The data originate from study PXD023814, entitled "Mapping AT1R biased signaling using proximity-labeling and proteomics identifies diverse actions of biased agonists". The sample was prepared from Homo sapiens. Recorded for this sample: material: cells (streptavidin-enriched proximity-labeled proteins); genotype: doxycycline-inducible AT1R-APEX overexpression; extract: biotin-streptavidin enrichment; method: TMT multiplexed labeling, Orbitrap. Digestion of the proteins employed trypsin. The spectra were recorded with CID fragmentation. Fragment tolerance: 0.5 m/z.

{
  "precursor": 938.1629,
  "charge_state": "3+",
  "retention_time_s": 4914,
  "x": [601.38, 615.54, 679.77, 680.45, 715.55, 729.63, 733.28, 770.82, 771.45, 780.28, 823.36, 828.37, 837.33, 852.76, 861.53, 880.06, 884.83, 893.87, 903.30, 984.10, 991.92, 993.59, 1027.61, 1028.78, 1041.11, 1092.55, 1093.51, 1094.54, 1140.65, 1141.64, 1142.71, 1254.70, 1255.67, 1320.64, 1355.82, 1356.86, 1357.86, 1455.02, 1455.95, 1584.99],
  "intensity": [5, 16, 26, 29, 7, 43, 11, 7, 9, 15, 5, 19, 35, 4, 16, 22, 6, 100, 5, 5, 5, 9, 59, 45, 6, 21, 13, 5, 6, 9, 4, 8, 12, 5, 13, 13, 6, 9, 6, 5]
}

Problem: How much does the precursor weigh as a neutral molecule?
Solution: By the relation M = (m/z − 1.00728) × 3, M is 2811.467 Da.

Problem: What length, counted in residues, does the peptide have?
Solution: 22 amino acid residues.

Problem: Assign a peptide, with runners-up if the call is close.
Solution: (+229.16)-MQEDFLVHEVTNLPVTEALIER
Confidence: almost certain
Could also be: none found

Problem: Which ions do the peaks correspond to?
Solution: 1027.61 -> y9, 1140.65 -> y10, 1254.70 -> y11, 1355.82 -> y12, 1455.02 -> y13, 733.28 -> b4, 993.59 -> b6, 1092.55 -> b7, 615.54 -> b8^2+, 679.77 -> b9^2+, 729.63 -> b10^2+, 780.28 -> b11^2+, 837.33 -> b12^2+, 893.87 -> b13^2+, 991.92 -> b15^2+, 770.82 -> b11-H2O^2+, 828.37 -> b12-NH3^2+ or b12-H2O^2+, 1028.78 -> y9 M+1, 1093.51 -> b7 M+1, 1356.86 -> y12 M+1, 1455.95 -> y13 M+1

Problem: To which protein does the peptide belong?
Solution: TBC1 domain family member 10B (TBC1D10B, Q4KMP7), residues 591 to 612.

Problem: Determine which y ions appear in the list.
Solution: y9, y10, y11, y12 and y13.

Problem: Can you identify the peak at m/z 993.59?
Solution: The ion b6 accounts for m/z 993.59: the first 6 residues (MQEDFL), charge 1+.

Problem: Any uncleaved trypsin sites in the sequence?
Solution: Zero missed sites.